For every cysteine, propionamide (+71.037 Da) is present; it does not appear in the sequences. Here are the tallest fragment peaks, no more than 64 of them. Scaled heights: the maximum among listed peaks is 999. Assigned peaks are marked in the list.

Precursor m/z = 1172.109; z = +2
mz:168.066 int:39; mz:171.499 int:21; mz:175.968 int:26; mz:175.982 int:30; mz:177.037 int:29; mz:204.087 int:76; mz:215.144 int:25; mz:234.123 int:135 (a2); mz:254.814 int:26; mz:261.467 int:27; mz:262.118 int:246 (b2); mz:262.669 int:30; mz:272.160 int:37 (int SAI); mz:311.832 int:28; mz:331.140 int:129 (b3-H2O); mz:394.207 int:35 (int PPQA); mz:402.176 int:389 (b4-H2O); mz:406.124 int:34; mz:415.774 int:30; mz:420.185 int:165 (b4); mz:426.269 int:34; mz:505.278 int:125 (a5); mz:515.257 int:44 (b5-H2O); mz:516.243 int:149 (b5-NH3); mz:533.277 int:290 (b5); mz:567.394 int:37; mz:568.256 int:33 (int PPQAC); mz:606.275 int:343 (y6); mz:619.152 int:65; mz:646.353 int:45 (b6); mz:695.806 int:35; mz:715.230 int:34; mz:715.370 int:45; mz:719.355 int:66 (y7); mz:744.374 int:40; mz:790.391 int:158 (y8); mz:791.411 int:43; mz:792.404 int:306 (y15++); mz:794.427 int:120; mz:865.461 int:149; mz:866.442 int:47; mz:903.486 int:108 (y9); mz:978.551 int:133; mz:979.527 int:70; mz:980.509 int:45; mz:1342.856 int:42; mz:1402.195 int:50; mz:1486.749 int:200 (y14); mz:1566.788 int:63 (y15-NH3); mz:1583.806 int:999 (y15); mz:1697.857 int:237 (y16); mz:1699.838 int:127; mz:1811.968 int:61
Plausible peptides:
#1 NFSAIINPPQACILAIGASEDK, probability 90%
Modifications: only the fixed ones; Chemical formula: C103H167N27O33S; Calculated mass: 2342.1940 Da; Intensity explained: 73%; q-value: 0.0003; Protein match: Dihydrolipoyllysine-residue acetyltransferase component of pyruvate dehydrogenase complex, mitochondrial (DLAT, P10515)

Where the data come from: Derived from Homo sapiens. Brain homogenised, sarkosyl-insoluble fraction isolated, FASP digestion with trypsin, C18 desalting; nanoLC (120 min gradient, C18) on Q Exactive, label-free DDA with HCD. Sample conditions: material: brain tissue, Brodmann area 39; extract: sarkosyl-insoluble fraction; clinical group: progressive supranuclear palsy. Proteolysis was carried out with trypsin. Fragmentation by HCD; spectra measured on Q Exactive HF.